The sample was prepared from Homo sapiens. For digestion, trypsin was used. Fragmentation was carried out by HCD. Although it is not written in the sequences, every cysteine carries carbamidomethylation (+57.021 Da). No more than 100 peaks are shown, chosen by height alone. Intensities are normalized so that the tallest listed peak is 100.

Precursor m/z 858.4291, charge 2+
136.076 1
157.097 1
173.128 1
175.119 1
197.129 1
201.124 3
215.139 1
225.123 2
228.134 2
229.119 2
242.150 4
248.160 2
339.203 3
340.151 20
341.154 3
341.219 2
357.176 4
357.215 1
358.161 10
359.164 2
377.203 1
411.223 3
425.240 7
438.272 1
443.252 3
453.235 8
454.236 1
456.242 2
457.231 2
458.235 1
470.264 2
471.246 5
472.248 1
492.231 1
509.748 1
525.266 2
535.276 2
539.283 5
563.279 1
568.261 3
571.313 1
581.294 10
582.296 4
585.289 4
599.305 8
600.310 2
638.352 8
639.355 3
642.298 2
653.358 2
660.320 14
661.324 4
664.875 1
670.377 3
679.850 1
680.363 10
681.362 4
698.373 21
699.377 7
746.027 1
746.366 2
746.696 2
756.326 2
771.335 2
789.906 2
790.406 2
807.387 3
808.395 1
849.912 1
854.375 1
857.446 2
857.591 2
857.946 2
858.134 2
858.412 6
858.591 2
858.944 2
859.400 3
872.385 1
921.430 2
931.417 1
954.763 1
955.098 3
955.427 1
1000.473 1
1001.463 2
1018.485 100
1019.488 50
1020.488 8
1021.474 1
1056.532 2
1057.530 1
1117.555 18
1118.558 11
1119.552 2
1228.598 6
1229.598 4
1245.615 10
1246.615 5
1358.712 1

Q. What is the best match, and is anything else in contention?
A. (ac)-SLDIQVPNFPADETK
Assignment confidence: 99%

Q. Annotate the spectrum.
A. internal-VP (197.129) | internal-LD-CO (201.124) | a2 (215.139) | b2-H2O (225.123) | internal-QV (228.134) | internal-LD (229.119) | internal-IQ (242.150) | y2 (248.160) | b3-H2O (340.151) | b3-H2O 13C (341.154) | internal-IQV (341.219) | internal-DIQ (357.176) | b3 (358.161) | b3 13C (359.164) | y3 (377.203) | internal-IQVP (438.272) | a4 (443.252) | b4-H2O (453.235) | b4-H2O 13C (454.236) | internal-DIQV (456.242) | internal-LDIQ (470.264) | b4 (471.246) | b4 13C (472.248) | y4 (492.231) | y9++ (509.748) | a5 (571.313) | b5-H2O (581.294) | b5-H2O 13C (582.296) | b5 (599.305) | b5 13C (600.310) | y6 (660.320) | y6 13C (661.324) | a6 (670.377) | y12++ (679.850) | b6-H2O (680.363) | b6-H2O 13C (681.362) | b6 (698.373) | b6 13C (699.377) | y7 (807.387) | y7 13C (808.395) | precursor-NH3++ (849.912) | y8 (921.430) | y9-H2O (1000.473) | y9-NH3 (1001.463) | y9 (1018.485) | y9 13C (1019.488) | y9 13C2 (1020.488) | b9 (1056.532) | b9 13C (1057.530) | y10 (1117.555) | y10 13C (1118.558) | y10 13C2 (1119.552) | y11-NH3 (1228.598) | y11-NH3 13C (1229.598) | y11 (1245.615) | y11 13C (1246.615) | y12 (1358.712)

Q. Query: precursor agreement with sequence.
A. Since the calculated m/z is 858.4280, the error works out to +1.3 ppm.

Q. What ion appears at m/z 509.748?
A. m/z 509.748 represents y9++, namely the last 9 residues (PNFPADETK), charge 2+.

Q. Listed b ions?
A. b3, b4, b5, b6 and b9.